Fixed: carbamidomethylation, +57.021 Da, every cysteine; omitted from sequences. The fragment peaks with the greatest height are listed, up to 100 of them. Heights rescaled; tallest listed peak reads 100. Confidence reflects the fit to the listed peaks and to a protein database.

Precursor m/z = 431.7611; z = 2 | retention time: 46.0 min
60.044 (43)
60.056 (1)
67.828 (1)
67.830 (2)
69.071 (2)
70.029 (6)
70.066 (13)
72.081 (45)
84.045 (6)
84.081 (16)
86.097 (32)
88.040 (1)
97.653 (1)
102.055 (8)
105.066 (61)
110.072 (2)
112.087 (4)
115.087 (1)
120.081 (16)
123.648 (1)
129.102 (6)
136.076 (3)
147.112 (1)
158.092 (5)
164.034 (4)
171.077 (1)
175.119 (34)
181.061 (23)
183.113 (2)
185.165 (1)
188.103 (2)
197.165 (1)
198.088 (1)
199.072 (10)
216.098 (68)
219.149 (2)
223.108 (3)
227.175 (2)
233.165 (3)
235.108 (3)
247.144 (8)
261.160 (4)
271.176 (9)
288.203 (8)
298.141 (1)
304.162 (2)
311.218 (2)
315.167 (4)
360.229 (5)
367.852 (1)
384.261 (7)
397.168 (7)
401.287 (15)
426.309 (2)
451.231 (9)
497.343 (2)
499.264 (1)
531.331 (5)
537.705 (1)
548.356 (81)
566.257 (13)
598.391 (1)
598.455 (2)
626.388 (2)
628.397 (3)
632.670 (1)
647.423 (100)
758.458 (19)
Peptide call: SQVFLLR - 99%
Calculated monoisotopic mass: 861.5072 Da
Precursor mass error: +0.5 ppm
Matched intensity: 71%
Backbone bonds with an ion: 5 of 6
Taxon: Schistosoma mansoni
Matched peaks:
a1 60.04
immonium V 72.08
immonium Q-NH3 84.05
immonium L/I 86.10
immonium R-NH3 112.09
immonium F 120.08
y1-NH3 158.09
y1 175.12
a2 188.10
b2-H2O 198.09
b2-NH3 199.07
b2 216.10
int. VF-CO 219.15
int. LL 227.18
int. FL-CO 233.17
int. VF 247.14
int. FL 261.16
y2-NH3 271.18
y2 288.20
b3-NH3 298.14
b3 315.17
int. VFL 360.23
y3-NH3 384.26
y3 401.29
y4-NH3 531.33
y4 548.36
y5 647.42
y6-NH3 758.46
Apparently also in the isolation window: KLAIAEVDFER (3+, m/z 430.91): y2 304.16, b4 426.31, y3 451.23, b5 497.34, y4 566.26, b6 626.39

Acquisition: The sample originates from Schistosoma mansoni. Experimental condition: material: esophageal fragment; time: adult, 45 days after mouse infection. The sample was digested using trypsin.